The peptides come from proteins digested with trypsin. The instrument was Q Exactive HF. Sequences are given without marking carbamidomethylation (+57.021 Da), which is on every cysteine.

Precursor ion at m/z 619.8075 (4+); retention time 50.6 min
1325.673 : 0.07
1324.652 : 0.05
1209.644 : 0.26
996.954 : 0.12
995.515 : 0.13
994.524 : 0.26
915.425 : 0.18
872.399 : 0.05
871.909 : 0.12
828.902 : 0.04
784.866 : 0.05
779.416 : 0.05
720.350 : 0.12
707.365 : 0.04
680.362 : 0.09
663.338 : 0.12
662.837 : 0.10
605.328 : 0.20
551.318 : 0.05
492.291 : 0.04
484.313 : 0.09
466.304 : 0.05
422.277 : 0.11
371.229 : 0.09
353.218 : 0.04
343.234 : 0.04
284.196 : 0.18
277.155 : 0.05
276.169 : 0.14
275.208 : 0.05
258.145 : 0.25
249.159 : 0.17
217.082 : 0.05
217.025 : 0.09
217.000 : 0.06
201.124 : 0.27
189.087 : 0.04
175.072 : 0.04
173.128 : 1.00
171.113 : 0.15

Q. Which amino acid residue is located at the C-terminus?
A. Residue: lysine (K).

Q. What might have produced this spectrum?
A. TVGILYSSSEDN(deam)SKSQVEEFKK
Match probability: 0.98

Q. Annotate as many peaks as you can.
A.
* 171.113 = GI internal
* 173.128 = a2
* 175.072 = SS internal
* 189.087 = SE-CO internal
* 201.124 = b2
* 217.082 = SE internal
* 249.159 = LY-CO internal
* 258.145 = b3
* 275.208 = y2
* 276.169 = FK internal
* 277.155 = LY internal
* 284.196 = GIL internal
* 343.234 = a4
* 353.218 = b4-H2O
* 371.229 = b4
* 422.277 = y3
* 466.304 = b5-H2O
* 484.313 = b5
* 551.318 = y4
* 605.328 = y10++
* 662.837 = y11++
* 663.338 = y5-NH3
* 680.362 = y5
* 720.350 = y12++
* 871.909 = y15++
* 915.425 = y16++
* 994.524 = y8
* 996.954 = y17++
* 1209.644 = y10

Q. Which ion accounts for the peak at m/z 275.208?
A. The peak at m/z 275.208 comes from y2, that is, the last 2 residues (KK), charge 1+.